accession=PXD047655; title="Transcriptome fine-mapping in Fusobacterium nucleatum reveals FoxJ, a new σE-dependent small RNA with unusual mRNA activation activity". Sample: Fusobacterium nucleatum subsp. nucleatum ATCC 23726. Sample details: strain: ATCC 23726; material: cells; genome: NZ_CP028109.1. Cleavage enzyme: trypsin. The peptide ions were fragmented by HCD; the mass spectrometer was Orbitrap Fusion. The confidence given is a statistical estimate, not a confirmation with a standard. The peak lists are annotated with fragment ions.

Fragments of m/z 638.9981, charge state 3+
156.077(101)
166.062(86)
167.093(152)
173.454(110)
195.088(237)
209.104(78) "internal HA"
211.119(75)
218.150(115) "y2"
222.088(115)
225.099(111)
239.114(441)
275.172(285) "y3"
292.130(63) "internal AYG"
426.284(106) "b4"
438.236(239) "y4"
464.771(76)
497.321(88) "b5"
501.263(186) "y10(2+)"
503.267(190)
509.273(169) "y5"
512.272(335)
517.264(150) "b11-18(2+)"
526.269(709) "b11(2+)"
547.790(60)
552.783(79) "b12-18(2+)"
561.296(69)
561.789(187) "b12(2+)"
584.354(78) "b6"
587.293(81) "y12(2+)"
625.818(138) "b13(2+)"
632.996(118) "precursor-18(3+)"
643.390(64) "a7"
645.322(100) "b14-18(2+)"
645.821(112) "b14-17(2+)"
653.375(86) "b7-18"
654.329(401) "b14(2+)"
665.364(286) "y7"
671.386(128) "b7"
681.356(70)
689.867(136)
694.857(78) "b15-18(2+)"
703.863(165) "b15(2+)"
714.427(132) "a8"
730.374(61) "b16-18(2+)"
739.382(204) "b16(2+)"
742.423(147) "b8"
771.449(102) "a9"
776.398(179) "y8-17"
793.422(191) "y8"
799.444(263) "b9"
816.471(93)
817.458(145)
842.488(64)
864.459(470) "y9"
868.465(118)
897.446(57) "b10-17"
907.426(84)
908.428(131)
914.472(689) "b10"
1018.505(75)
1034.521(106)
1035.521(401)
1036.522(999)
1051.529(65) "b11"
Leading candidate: RGVIASSAGN[Deamidated]HAQGVAYGAK
Confidence in the match: very strong, 99%
Modified residues: deamidation on N10
Theoretical neutral mass: 1913.9708 Da
From protein: threonine ammonia-lyase (ilvA, D5RDB3)
Location: 69-88